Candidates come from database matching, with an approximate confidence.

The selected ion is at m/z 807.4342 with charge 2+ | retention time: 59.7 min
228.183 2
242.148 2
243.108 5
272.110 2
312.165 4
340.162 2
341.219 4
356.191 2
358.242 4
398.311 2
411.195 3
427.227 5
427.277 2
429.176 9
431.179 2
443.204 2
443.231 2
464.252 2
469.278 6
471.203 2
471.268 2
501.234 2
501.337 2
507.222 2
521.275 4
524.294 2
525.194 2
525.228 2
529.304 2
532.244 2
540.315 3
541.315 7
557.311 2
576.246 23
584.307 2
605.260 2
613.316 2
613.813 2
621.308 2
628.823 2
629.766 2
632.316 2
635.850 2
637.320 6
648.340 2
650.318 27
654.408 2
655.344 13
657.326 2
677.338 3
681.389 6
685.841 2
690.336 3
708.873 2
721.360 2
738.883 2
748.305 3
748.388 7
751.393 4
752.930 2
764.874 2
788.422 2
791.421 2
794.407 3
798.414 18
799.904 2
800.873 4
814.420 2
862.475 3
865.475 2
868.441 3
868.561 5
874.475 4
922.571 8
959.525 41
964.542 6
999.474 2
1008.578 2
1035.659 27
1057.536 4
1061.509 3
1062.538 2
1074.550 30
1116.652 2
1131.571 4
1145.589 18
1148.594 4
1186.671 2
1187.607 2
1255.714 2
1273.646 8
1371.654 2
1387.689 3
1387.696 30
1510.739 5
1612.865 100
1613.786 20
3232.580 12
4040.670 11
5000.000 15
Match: LLNQADPLVEC[+57.0215]TLK (confidence 0.99)
Error: +2.7 ppm
Share of listed intensity explained: 30%
Cleavages seen: 9 of 13
Order not fixed by the main ion series: C11-K14
Marked peaks:
341.219 b3
356.191 internal-LNQ
427.227 internal-LNQA
429.176 internal-NQAD
469.278 b4
521.275 y4
540.315 b5
637.320 y11^2
650.318 y5
655.344 b6
685.841 y12-NH3^2
862.475 y7
865.475 b8
959.525 y8
964.542 b9
1074.550 y9
1145.589 y10
1273.646 y11
1387.689 y12

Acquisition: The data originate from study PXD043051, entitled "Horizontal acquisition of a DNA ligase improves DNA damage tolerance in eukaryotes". Species sampled: Adineta vaga. Sample conditions: material: whole animal soluble protein extract. Protease: trypsin. Run on timsTOF Pro.